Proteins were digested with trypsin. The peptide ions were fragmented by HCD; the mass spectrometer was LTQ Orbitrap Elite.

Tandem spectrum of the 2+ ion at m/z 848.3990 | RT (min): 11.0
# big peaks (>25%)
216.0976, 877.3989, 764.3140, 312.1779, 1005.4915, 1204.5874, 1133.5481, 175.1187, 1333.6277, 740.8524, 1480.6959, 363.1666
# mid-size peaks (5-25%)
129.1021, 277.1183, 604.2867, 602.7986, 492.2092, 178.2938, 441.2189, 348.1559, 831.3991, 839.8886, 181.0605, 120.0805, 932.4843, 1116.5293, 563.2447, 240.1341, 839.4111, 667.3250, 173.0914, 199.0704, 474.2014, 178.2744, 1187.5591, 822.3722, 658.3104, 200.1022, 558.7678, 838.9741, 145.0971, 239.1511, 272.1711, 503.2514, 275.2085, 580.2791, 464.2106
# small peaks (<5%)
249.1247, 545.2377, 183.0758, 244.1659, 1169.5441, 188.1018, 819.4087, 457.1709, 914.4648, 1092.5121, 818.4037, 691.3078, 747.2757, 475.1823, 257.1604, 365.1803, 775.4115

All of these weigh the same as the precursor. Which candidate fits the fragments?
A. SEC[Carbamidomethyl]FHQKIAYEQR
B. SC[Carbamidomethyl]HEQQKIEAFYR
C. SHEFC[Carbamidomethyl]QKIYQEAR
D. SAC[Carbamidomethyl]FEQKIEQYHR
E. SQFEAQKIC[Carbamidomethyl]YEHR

E
Matched b and y fragment ions: 1 for A, 1 for B, 2 for C, 2 for D and 22 for E.

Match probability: 99%
Fragment matches: 175.12: y1; 312.18: y2; 441.22: y3; 604.29: y4; 764.31: y5; 877.40: y6; 1005.49: y7; 503.25: y7++; 1133.55: y8; 1204.59: y9; 602.80: y9++; 1333.63: y10; 667.33: y10++; 1480.70: y11; 740.85: y11++; 216.10: b2; 363.17: b3; 492.21: b4; 563.24: b5; 691.31: b6; 932.48: b8; 1092.51: b9; 1116.53: y8-NH3; 558.77: y8-NH3++; 1187.56: y9-NH3; 658.31: y10-H2O++; 199.07: b2-NH3; 474.20: b4-H2O; 475.18: b4-NH3; 545.24: b5-H2O; 914.46: b8-H2O; 188.10: a2; 464.21: a4; 839.89: precursor-NH3++; 200.10: AQ internal; 249.12: FE-CO internal; 257.16: QK internal; 277.12: FE internal; 348.16: FEA internal; 120.08: immonium F